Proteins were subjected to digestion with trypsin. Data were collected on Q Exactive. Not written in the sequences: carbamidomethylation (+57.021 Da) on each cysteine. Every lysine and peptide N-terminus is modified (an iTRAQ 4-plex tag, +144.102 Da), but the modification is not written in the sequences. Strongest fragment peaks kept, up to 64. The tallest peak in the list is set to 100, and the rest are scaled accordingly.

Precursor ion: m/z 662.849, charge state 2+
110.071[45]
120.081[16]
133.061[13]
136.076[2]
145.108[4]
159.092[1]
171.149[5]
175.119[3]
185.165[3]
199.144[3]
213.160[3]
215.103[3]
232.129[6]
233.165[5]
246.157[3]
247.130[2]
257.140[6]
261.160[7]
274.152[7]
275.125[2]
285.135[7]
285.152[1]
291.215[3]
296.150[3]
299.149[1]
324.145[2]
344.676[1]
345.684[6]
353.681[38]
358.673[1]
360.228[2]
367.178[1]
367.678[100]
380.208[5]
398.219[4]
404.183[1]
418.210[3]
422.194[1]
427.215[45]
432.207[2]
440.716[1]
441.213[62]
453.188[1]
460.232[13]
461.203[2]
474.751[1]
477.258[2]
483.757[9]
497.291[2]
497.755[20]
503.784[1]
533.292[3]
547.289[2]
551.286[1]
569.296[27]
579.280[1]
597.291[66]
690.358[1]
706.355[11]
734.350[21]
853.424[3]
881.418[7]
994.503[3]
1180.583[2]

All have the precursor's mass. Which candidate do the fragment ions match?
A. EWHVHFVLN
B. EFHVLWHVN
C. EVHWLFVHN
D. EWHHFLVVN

D, peptide EWHHFLVVN.

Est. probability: 99%
Fragment assignments: 110.071: imm(H), 120.081: imm(F), 133.061: y1, 145.108: cleaved tag, 159.092: imm(W), 171.149: int(VV-CO), 185.165: int(LV-CO), 199.144: int(VV), 213.160: int(LV), 215.103: y2-NH3, 232.129: y2, 233.165: int(FL-CO), 246.157: a1, 247.130: int(HH-CO), 257.140: int(HF-CO), 261.160: int(FL), 274.152: b1, 275.125: int(HH), 285.135: int(HF), 296.150: int(WH-CO), 324.145: int(WH), 358.673: b4-H2O++, 360.228: int(FLV), 367.678: b4++, 398.219: int(HFL), 422.194: int(HHF), 432.207: b5-H2O++, 441.213: b5++, 460.232: b2, 461.203: int(WHH), 497.291: int(HFLV), 497.755: b6++, 547.289: b7++, 569.296: a3, 579.280: b3-H2O, 597.291: b3, 706.355: a4, 734.350: b4, 853.424: a5, 881.418: b5, 994.503: b6